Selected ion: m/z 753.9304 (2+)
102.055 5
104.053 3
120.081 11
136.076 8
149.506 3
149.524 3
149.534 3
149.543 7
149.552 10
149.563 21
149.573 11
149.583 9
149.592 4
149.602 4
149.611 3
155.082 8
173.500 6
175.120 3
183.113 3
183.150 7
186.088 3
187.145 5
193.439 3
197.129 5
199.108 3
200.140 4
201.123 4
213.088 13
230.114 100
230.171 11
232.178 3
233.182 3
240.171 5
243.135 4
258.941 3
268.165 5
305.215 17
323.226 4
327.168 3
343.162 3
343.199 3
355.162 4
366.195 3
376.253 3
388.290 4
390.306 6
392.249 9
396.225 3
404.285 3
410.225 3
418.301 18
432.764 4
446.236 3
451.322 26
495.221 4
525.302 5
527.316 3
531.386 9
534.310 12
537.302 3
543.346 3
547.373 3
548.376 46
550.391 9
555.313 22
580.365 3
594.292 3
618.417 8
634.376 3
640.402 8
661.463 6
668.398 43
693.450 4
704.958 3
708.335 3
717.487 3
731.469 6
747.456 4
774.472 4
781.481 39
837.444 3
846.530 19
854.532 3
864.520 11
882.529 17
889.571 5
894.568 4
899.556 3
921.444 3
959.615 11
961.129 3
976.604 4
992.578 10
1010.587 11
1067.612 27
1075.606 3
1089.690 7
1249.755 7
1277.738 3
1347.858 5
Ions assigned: 230.114 y2 +PN, 343.199 y3 +L, 392.249 b1 +(tmtpro)-S, 555.313 b2 +Y, 668.398 b3 +I, 781.481 b4 +L, 882.529 b5 +T, 1010.587 b6 +Q, 1067.612 b7 +G, 1277.738 b9 +PL, 213.088 y2-17, 537.302 b2-18, 864.520 b5-18, 992.578 b6-18, 527.316 a2, 640.402 a3, 854.532 a5, 1249.755 a9, 268.165 internal GPL, 396.225 internal QGPL, 136.076 imm(Y), 305.215 whole tag
Best match: (tmtpro)-SYILTQGPLPN (99%)
Mods: a TMTpro tag on the N-terminus
Elemental formula: C63[13C]7H112N14[15N]2O20
Calculated mass: 1505.8414 Da
Error: +3.2 ppm
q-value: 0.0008
Residues the ladder does not order: P10-N11

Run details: Material from Mus musculus was analysed. The sample was digested using trypsin. Acquisition: HCD on Orbitrap Fusion.